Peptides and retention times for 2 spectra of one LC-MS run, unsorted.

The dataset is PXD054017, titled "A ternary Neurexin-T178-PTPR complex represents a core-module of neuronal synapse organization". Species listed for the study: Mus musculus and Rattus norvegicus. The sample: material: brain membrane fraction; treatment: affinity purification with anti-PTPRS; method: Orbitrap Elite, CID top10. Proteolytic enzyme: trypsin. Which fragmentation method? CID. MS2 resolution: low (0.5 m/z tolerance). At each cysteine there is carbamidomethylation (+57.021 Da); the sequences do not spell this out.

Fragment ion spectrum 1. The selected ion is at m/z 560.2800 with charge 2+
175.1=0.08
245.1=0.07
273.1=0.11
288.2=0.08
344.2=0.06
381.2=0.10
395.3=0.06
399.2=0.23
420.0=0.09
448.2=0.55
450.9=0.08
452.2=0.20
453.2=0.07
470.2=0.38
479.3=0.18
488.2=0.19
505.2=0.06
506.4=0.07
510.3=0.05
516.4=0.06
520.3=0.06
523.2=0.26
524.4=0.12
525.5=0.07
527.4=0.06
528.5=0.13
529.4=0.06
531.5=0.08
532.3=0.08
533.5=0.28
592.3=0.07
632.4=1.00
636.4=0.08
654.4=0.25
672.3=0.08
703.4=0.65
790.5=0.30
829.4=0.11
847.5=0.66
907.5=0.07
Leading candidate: GSGAGSAALCLR [0.99]
Interpreted peaks:
m/z 632.4: y5
m/z 847.5: y8
m/z 703.4: y6
m/z 448.2: y3
m/z 470.2: b7-H2O
m/z 790.5: y7
m/z 654.4: b9-H2O
m/z 399.2: b6-H2O
m/z 488.2: b7
m/z 479.3: y10-H2O 2+
m/z 829.4: y8-H2O
m/z 273.1: b4
m/z 175.1: y1
m/z 672.3: b9
m/z 288.2: y2
m/z 450.9: y9-H2O 2+
m/z 245.1: a4
Eluted at 35.7 min

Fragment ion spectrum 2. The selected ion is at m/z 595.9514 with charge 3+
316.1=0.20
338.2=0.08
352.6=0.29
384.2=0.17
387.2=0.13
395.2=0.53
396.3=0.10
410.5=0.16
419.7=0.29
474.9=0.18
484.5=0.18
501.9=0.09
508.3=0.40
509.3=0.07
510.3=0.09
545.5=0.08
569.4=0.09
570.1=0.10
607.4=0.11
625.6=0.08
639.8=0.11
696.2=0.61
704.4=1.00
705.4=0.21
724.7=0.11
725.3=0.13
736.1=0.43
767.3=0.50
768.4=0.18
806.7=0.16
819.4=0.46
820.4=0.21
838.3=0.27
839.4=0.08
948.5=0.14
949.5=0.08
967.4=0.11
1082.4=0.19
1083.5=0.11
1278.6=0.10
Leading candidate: WEPPADAAEDPVLGYR [0.99]
Interpreted peaks:
m/z 704.4: y6
m/z 696.2: b6
m/z 395.2: y3
m/z 767.3: b7
m/z 819.4: y7
m/z 736.1: y14 2+
m/z 508.3: y4
m/z 419.7: b8 2+
m/z 352.6: y6 2+
m/z 838.3: b8
m/z 820.4: y7 M+1
m/z 705.4: y6 M+1
m/z 316.1: b2
m/z 1082.4: b10
m/z 484.5: b9 2+
m/z 474.9: y8 2+
m/z 768.4: b7 M+1
m/z 384.2: b7 2+
m/z 410.5: y7 2+ or b8-H2O 2+
m/z 806.7: b15 2+
m/z 948.5: y8
m/z 725.3: b14 2+
m/z 639.8: b12 2+
m/z 967.4: b9
m/z 607.4: y5
m/z 1083.5: b10 M+1
m/z 1278.6: b12
m/z 396.3: y3 M+1
m/z 510.3: y9 2+ or b4
m/z 338.2: y2
m/z 839.4: b8 M+1
m/z 545.5: y10 2+
m/z 949.5: y8 M+1
m/z 509.3: y4 M+1
Eluted at 58.1 min